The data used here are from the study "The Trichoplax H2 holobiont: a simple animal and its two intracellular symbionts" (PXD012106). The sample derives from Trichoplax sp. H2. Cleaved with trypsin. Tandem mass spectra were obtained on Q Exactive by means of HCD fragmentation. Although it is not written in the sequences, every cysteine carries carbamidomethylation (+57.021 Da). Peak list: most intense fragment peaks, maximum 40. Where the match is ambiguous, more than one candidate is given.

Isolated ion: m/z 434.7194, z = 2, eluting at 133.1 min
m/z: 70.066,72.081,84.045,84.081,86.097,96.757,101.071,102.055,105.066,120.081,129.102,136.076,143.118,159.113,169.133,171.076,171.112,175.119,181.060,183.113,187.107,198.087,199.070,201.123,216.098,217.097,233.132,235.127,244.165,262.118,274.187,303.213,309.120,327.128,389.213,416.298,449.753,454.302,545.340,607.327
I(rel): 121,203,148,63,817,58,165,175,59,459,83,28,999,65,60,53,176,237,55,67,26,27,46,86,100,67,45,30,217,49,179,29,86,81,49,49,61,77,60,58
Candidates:
  FNAFDVR - 85%
PTMs: none
Theoretical neutral mass: 867.4239 Da
Intensity explained: 21%
Observed mass: 867.424 Da
Assignments:
72.081 → imm(V)
120.081 → imm(F)
175.119 → y1
262.118 → b2
274.187 → y2
389.213 → y3